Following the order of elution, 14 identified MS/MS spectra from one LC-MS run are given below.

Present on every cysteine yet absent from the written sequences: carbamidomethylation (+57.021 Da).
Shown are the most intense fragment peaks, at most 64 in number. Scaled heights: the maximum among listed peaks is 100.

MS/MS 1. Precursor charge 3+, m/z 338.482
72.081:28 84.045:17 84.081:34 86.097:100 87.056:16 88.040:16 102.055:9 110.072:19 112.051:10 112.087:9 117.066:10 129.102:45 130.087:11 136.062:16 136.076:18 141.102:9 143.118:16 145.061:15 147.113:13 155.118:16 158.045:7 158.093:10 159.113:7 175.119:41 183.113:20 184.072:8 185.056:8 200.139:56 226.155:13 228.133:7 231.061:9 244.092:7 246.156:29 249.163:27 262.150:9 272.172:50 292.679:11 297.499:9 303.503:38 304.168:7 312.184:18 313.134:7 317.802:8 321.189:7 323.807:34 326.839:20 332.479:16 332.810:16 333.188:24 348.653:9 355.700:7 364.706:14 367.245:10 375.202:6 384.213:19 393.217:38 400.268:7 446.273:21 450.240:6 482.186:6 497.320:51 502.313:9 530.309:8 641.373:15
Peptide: SGGSADYNSR
Probability correct: 90%
Modifications: none; Matched intensity: 16%; Cleavages seen: 3 of 9; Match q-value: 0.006; Neutral mass: 1012.424 Da
Identified fragments: Imm-N = 87.056, Imm-D = 88.040, Imm-R-NH3 = 112.087, a(2) = 117.066, Imm-Y = 136.076, b(2) = 145.061, y(1)-NH3 = 158.093, y(1) = 175.119, b(3)-H2O = 184.072, y(2) = 262.150, p-H2O³⁺ = 332.479, p-NH3³⁺ = 332.810

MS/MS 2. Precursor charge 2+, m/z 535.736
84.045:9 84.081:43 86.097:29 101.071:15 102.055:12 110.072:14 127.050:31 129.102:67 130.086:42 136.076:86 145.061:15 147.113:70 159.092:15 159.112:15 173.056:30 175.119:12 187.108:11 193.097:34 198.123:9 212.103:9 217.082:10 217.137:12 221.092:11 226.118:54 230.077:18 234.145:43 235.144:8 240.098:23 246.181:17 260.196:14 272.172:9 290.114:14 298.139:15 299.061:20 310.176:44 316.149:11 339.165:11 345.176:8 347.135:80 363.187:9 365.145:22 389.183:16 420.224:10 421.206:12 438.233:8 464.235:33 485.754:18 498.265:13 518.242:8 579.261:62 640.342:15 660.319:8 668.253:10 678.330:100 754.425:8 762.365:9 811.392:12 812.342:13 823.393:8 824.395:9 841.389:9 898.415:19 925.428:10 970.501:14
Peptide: GDGYVDTESK
Probability correct: 99%
Modifications: none; Matched intensity: 49%; Cleavages seen: 8 of 9; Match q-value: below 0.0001; Neutral mass: 1069.457 Da
Identified fragments: Imm-E-H2O = 84.045, Imm-K-NH3 = 84.081, Imm-E = 102.055, y(1)-H2O = 129.102, y(1)-NH3 = 130.086, Imm-Y = 136.076, a(2) = 145.061, y(1) = 147.113, b(2) = 173.056, b(3) = 230.077, y(2) = 234.145, int(VDT-H2O) = 298.139, int(VDT) = 316.149, y(3)-H2O = 345.176, y(3) = 363.187, y(4) = 464.235, y(5) = 579.261, y(6)-H2O = 660.319, y(6) = 678.330, y(7) = 841.389, y(8) = 898.415

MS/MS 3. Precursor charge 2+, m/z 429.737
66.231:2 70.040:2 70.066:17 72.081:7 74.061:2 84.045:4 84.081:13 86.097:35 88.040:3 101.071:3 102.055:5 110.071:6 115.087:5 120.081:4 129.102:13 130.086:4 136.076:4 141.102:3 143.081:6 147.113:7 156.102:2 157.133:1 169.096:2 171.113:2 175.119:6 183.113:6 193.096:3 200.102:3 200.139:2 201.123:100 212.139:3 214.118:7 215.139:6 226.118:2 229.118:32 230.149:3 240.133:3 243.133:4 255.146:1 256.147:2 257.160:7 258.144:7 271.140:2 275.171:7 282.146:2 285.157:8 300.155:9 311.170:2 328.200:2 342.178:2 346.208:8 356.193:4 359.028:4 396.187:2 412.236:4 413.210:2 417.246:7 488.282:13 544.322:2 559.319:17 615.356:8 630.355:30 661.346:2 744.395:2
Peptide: DLAAAAAQK
Probability correct: 99%
Modifications: none; Matched intensity: 73%; Cleavages seen: 7 of 8; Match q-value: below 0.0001; Neutral mass: 857.459 Da
Identified fragments: Imm-Q-NH3 = 84.045, Imm-K-NH3 = 84.081, Imm-L/I = 86.097, a(1) = 88.040, Imm-Q = 101.071, int(AA-CO) = 115.087, y(1)-H2O = 129.102, y(1)-NH3 = 130.086, int(AA) = 143.081, y(1) = 147.113, int(AQ) = 200.102, a(2) = 201.123, int(AAA) = 214.118, b(2) = 229.118, y(2)-H2O = 257.160, y(2)-NH3 = 258.144, int(AAQ) = 271.140, y(2) = 275.171, b(3)-H2O = 282.146, int(AAAA) = 285.157, b(3) = 300.155, y(3)-H2O = 328.200, int(AAAQ) = 342.178, y(3) = 346.208, y(4) = 417.246, y(5) = 488.282, y(6) = 559.319, y(7) = 630.355

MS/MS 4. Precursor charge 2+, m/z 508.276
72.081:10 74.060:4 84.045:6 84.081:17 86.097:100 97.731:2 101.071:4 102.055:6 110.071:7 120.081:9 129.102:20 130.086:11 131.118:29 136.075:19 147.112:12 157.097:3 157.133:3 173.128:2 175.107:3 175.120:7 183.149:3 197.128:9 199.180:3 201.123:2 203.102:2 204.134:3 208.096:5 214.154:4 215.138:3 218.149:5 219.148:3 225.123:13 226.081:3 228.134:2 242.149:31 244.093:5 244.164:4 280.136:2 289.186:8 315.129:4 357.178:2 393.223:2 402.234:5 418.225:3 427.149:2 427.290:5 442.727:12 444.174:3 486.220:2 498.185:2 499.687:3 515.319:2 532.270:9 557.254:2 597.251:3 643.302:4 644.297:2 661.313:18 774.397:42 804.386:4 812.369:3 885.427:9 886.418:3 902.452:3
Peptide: LQIENEAAK
Probability correct: 99%
Modifications: none; Matched intensity: 67%; Cleavages seen: 8 of 8; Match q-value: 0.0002; Neutral mass: 1014.537 Da
Identified fragments: Imm-E-H2O = 84.045, Imm-K-NH3 = 84.081, Imm-L/I = 86.097, Imm-Q = 101.071, Imm-E = 102.055, y(1)-H2O = 129.102, y(1)-NH3 = 130.086, y(1) = 147.112, y(2)-NH3 = 201.123, a(2) = 214.154, y(2) = 218.149, b(2)-NH3 = 225.123, int(EN-H2O) = 226.081, b(2) = 242.149, int(EN) = 244.093, y(3) = 289.186, int(NEA) = 315.129, int(IEN) = 357.178, y(4) = 418.225, y(8)-H2O²⁺ = 442.727, int(ENEA) = 444.174, int(IENE) = 486.220, y(5) = 532.270, y(6)-H2O = 643.302, y(6) = 661.313, y(7) = 774.397, y(8)-NH3 = 885.427, y(8) = 902.452

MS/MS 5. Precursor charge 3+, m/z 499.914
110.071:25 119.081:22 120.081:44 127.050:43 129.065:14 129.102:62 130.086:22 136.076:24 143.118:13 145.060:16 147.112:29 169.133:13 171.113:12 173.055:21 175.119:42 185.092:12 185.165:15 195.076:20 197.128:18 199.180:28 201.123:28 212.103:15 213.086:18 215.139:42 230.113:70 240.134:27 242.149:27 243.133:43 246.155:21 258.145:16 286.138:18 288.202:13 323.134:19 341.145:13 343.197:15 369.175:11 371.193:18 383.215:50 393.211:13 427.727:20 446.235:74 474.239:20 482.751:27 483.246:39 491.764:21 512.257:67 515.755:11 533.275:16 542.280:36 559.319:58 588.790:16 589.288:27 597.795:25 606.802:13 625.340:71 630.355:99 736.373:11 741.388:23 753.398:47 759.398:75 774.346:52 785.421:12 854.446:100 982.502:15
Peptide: GDLETQTQLEHAR
Probability correct: 99%
Modifications: none; Matched intensity: 37%; Cleavages seen: 11 of 12; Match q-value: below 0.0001; Neutral mass: 1496.720 Da
Identified fragments: Imm-H = 110.071, a(2) = 145.060, b(2) = 173.055, y(1) = 175.119, y(2) = 246.155, a(3) = 258.145, b(3) = 286.138, int(TQL) = 343.197, int(QLE) = 371.193, y(3) = 383.215, y(7)²⁺ = 427.727, y(8)-H2O²⁺ = 482.751, y(8)-NH3²⁺ = 483.246, y(4) = 512.257, y(9)-H2O²⁺ = 533.275, y(9)²⁺ = 542.280, y(10)-H2O²⁺ = 597.795, y(10)²⁺ = 606.802, y(5) = 625.340, y(6)-NH3 = 736.373, y(6) = 753.398, y(7) = 854.446, y(8) = 982.502

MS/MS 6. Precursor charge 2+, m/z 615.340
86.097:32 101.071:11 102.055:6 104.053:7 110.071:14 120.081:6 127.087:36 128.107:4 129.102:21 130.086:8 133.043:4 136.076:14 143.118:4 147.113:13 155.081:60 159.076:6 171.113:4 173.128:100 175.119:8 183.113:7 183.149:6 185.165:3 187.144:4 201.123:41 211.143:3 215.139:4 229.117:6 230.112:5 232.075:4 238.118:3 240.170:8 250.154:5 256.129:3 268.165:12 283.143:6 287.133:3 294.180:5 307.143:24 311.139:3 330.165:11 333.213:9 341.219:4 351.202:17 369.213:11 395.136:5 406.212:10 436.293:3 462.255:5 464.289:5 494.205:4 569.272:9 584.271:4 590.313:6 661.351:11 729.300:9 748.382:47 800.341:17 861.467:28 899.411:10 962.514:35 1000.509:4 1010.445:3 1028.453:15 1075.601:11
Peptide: GPLTISAQESVK
Probability correct: 99%
Modifications: none; Matched intensity: 71%; Cleavages seen: 9 of 11; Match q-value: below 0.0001; Neutral mass: 1228.665 Da
Identified fragments: Imm-L/I = 86.097, Imm-Q = 101.071, Imm-E = 102.055, a(2) = 127.087, y(1)-H2O = 129.102, y(1)-NH3 = 130.086, y(1) = 147.113, b(2) = 155.081, int(SA) = 159.076, int(IS-CO) = 173.128, int(IS-H2O) = 183.113, int(PL-CO) = 183.149, int(LT-CO) = 187.144, int(IS) = 201.123, int(PL) = 211.143, int(LT) = 215.139, a(3) = 240.170, b(3)-H2O = 250.154, b(3) = 268.165, int(SAQ) = 287.133, y(3) = 333.213, a(4) = 341.219, b(4)-H2O = 351.202, b(4) = 369.213, y(4) = 462.255, b(5)-H2O = 464.289, y(5) = 590.313, y(6) = 661.351, y(7) = 748.382, y(8) = 861.467, y(9) = 962.514, y(10) = 1075.601

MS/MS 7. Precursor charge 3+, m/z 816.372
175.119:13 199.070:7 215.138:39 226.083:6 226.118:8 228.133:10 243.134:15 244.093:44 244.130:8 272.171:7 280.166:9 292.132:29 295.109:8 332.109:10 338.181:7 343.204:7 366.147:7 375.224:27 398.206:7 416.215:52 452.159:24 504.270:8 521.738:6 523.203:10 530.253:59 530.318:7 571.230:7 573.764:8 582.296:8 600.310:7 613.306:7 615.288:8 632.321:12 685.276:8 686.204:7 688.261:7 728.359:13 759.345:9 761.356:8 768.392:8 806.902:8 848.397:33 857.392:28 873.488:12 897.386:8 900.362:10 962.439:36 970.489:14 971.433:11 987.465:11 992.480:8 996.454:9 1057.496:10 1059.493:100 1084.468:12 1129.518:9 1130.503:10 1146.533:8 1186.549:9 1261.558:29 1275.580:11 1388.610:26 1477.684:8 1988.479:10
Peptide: GDAAGDKLELSEDSPNSEQELDK
Probability correct: 99%
Modifications: none; Matched intensity: 60%; Cleavages seen: 14 of 22; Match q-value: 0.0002; Neutral mass: 2446.094 Da
Identified fragments: int(LE-CO) = 215.138, b(3)-H2O = 226.083, int(LE) = 243.134, b(3) = 244.093, y(2)-H2O = 244.130, int(SED) = 332.109, y(3) = 375.224, y(4) = 504.270, y(9)-NH3²⁺ = 521.738, y(9)²⁺ = 530.253, y(10)²⁺ = 573.764, y(5)-NH3 = 615.288, y(5) = 632.321, int(PNSEQE) = 685.276, b(8) = 728.359, y(6) = 761.356, y(7) = 848.397, b(9) = 857.392, y(8) = 962.439, b(10) = 970.489, b(11) = 1057.496, y(9) = 1059.493, b(21)-H2O²⁺ = 1084.468, y(10)-NH3 = 1129.518, y(10) = 1146.533, b(12) = 1186.549, y(11) = 1261.558, b(14) = 1388.610

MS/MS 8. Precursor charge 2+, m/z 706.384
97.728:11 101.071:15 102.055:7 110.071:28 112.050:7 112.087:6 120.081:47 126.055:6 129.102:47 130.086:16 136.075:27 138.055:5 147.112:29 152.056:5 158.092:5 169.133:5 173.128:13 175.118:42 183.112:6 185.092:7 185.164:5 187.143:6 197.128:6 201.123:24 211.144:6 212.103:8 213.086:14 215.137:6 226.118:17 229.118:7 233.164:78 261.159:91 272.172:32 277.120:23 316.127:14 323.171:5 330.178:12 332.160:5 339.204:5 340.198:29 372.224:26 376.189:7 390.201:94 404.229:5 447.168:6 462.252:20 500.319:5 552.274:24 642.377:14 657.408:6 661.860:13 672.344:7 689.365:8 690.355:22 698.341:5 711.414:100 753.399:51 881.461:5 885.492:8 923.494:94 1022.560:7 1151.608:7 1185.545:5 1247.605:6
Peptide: LFEVPDPNKPQK
Probability correct: 99%
Modifications: none; Matched intensity: 67%; Cleavages seen: 7 of 11; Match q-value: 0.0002; Neutral mass: 1410.753 Da
Identified fragments: Imm-Q = 101.071, Imm-E = 102.055, Imm-F = 120.081, y(1)-H2O = 129.102, y(1)-NH3 = 130.086, y(1) = 147.112, int(VP-CO) = 169.133, int(PD-CO) = 185.092, int(VP) = 197.128, int(EV-CO) = 201.123, int(PN) = 212.103, int(PD) = 213.086, int(PQ) = 226.118, int(EV) = 229.118, a(2) = 233.164, b(2) = 261.159, int(FE) = 277.120, int(PNK) = 340.198, y(3) = 372.224, int(FEV) = 376.189, b(3) = 390.201, y(8)²⁺ = 462.252, y(4) = 500.319, int(PDPNK) = 552.274, y(6) = 711.414, y(8) = 923.494, y(9) = 1022.560, y(10) = 1151.608

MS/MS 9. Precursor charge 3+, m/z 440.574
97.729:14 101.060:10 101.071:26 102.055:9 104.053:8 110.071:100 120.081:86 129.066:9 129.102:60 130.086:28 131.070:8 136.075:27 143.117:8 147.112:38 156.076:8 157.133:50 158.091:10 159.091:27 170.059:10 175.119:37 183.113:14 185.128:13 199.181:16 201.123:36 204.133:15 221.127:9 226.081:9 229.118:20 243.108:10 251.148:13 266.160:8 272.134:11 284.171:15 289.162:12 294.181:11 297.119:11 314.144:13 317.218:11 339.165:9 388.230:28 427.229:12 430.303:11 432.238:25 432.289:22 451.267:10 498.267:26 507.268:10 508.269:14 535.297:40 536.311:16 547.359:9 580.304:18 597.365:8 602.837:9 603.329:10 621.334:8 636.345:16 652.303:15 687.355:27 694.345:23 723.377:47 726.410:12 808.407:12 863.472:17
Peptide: ALQNAVSTFVNR
Probability correct: 99%
Modifications: none; Matched intensity: 35%; Cleavages seen: 9 of 11; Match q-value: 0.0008; Neutral mass: 1318.700 Da
Identified fragments: Imm-Q = 101.071, Imm-F = 120.081, a(2) = 157.133, y(1)-NH3 = 158.091, y(1) = 175.119, b(2) = 185.128, y(2)-NH3 = 272.134, y(2) = 289.162, int(QNA) = 314.144, y(3) = 388.230, b(4) = 427.229, b(5) = 498.267, y(4) = 535.297, b(6)-NH3 = 580.304, y(5) = 636.345, y(6) = 723.377

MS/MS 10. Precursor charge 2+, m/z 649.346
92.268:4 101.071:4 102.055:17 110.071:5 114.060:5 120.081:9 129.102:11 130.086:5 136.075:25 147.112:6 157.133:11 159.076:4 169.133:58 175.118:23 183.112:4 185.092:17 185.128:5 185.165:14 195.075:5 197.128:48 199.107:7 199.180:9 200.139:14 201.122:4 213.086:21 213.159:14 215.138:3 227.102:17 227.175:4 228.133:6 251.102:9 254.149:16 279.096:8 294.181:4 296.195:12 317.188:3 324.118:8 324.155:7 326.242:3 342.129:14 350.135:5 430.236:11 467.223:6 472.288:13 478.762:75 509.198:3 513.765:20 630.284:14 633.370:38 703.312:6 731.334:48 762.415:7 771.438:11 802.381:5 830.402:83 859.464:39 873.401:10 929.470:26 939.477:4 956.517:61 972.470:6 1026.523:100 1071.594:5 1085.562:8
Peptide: ASIPVVTYYER
Probability correct: 99%
Modifications: none; Matched intensity: 37%; Cleavages seen: 8 of 10; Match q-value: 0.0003; Neutral mass: 1296.677 Da
Identified fragments: Imm-E = 102.055, Imm-Y = 136.075, b(2) = 159.076, y(1) = 175.118, b(3)-H2O = 254.149, int(PVV) = 296.195, y(3) = 467.223, y(8)²⁺ = 513.765, y(4) = 630.284, y(5) = 731.334, y(6) = 830.402, y(7) = 929.470, y(8) = 1026.523

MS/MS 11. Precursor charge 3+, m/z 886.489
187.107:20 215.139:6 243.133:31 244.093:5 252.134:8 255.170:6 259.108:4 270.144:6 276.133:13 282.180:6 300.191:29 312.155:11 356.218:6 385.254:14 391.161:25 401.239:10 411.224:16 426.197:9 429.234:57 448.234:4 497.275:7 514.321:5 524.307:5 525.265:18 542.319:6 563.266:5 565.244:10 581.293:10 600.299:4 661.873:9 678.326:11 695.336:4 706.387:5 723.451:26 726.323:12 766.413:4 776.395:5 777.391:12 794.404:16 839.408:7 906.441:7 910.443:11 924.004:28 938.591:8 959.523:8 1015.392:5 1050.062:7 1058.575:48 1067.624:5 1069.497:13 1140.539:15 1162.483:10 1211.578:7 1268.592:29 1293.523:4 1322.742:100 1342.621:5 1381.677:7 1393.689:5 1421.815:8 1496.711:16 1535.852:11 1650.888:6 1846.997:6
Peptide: SVIEIPTAPVDNVPSAESKPQIPIR
Probability correct: 99%
Modifications: none; Matched intensity: 65%; Cleavages seen: 13 of 24; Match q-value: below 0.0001; Neutral mass: 2656.445 Da
Identified fragments: b(2) = 187.107, int(IE-CO) = 215.139, int(IE) = 243.133, int(PTA-H2O) = 252.134, int(PTA) = 270.144, b(3)-H2O = 282.180, b(3) = 300.191, int(PVD) = 312.155, int(IEI) = 356.218, y(3) = 385.254, a(4) = 401.239, b(4)-H2O = 411.224, int(PVDN) = 426.197, b(4) = 429.234, a(5) = 514.321, b(5)-H2O = 524.307, int(PVDNV) = 525.265, b(5) = 542.319, int(PTAPVD) = 581.293, int(PSAESK) = 600.299, y(12)²⁺ = 661.873, y(6) = 723.451, y(17)²⁺ = 924.004, y(18)²⁺ = 959.523, y(20)-NH3²⁺ = 1050.062, y(20)²⁺ = 1058.575, y(9) = 1067.624, y(12) = 1322.742, y(13) = 1421.815, y(14) = 1535.852, y(15) = 1650.888, y(17) = 1846.997

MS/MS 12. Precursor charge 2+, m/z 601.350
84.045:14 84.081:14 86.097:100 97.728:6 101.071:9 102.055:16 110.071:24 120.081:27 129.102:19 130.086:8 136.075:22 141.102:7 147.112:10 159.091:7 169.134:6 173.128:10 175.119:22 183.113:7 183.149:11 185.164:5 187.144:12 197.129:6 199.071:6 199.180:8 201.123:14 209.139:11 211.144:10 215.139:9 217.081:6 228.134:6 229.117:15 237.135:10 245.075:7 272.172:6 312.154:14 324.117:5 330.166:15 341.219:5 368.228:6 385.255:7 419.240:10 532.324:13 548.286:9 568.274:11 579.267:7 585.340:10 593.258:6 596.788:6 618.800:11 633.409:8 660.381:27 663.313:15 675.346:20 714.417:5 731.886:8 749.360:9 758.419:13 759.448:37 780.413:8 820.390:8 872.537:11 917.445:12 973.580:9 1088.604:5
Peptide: LDTLVQFPIR
Probability correct: 99%
Modifications: none; Matched intensity: 52%; Cleavages seen: 8 of 9; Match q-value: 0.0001; Neutral mass: 1200.685 Da
Identified fragments: Imm-Q-NH3 = 84.045, Imm-L/I = 86.097, Imm-Q = 101.071, Imm-F = 120.081, y(1) = 175.119, int(PI-CO) = 183.149, int(TL-CO) = 187.144, int(TL-H2O) = 197.129, int(DT-H2O) = 199.071, a(2) = 201.123, int(PI) = 211.144, int(TL) = 215.139, int(DT) = 217.081, int(VQ) = 228.134, b(2) = 229.117, b(3)-H2O = 312.154, b(3) = 330.166, int(LVQ) = 341.219, y(3)-NH3 = 368.228, y(3) = 385.255, y(4) = 532.324, y(5) = 660.381, y(6) = 759.448, y(7) = 872.537, y(8) = 973.580, y(9) = 1088.604

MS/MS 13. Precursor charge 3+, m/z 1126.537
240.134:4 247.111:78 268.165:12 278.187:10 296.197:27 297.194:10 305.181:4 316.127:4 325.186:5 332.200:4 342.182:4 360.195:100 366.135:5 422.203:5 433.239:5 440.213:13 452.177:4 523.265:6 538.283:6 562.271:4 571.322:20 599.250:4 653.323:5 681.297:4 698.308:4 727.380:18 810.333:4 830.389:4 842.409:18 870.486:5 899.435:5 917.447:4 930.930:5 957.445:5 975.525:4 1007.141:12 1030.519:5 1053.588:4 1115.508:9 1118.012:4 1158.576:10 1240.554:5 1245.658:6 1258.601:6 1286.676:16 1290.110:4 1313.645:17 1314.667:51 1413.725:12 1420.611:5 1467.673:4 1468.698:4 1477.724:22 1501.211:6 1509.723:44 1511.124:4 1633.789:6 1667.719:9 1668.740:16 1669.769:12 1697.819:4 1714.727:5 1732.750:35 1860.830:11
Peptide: M[+15.9949]VIPGGIDVNTYLQKPSQGM[+15.9949]TSADDFFQGTK
Probability correct: 90%
Modifications: oxidation on M1 and oxidation on M20; Matched intensity: 59%; Cleavages seen: 13 of 30; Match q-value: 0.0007; Neutral mass: 3376.589 Da
Identified fragments: b(2) = 247.111, int(IPG) = 268.165, b(3)-CH4SO = 296.197, y(3) = 305.181, int(IPGG) = 325.186, a(3) = 332.200, b(3)-H2O = 342.182, b(3) = 360.195, y(4) = 433.239, int(PGGID) = 440.213, y(6) = 727.380, y(7) = 842.409, y(17)²⁺ = 930.930, y(8) = 957.445, y(10) = 1115.508, y(22)²⁺ = 1240.554, b(12)-H2O = 1258.601, y(23)²⁺ = 1290.110, y(13) = 1420.611, y(28)-CH4SO²⁺ = 1477.724, y(28)-NH3²⁺ = 1501.211, y(28)²⁺ = 1509.723, y(16)-H2O = 1714.727, y(16) = 1732.750, y(17) = 1860.830

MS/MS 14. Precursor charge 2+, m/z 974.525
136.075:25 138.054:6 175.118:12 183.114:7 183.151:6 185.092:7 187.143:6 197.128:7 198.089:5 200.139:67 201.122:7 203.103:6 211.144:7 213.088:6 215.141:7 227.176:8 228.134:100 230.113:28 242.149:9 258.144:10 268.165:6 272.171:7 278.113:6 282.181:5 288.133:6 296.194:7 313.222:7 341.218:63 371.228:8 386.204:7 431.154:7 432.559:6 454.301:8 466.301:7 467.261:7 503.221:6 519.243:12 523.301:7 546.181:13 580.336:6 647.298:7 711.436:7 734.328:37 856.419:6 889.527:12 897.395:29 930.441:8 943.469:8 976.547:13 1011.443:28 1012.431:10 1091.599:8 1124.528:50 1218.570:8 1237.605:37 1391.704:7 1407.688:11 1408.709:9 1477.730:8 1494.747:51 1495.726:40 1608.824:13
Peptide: NILLSGLLLNYSQDEQK
Probability correct: 99%
Modifications: none; Matched intensity: 64%; Cleavages seen: 11 of 16; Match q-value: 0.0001; Neutral mass: 1947.035 Da
Identified fragments: Imm-Y = 136.075, int(LS-H2O) = 183.114, a(2) = 200.139, int(LS) = 201.122, int(IL) = 227.176, b(2) = 228.134, y(2)-NH3 = 258.144, int(NY) = 278.113, a(3) = 313.222, b(3) = 341.218, int(LLSG) = 371.228, y(3)-H2O = 386.204, b(4) = 454.301, y(4) = 519.243, b(6)-H2O = 580.336, y(5) = 647.298, b(7) = 711.436, y(6) = 734.328, y(7) = 897.395, y(8) = 1011.443, y(9) = 1124.528, y(10) = 1237.605, y(12) = 1407.688, y(13)-NH3 = 1477.730, y(13) = 1494.747

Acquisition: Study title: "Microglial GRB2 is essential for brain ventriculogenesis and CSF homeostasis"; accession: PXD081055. The biological material was derived from Mus musculus. Whole brain lysed in RIPA, reduced, alkylated, chloroform/methanol precipitated, LysC/trypsin digested, C18 desalted; nanoLC (nanoACQUITY C18, 180 min gradient) on Q Exactive Plus, data-dependent top-20 HCD, label-free quantification. Conditions of this sample: material: whole brain; genotype: wild type (Grb2 fl/fl control). Peptides were produced with trypsin as the protease. Spectra from Q Exactive Plus, fragmentation method HCD.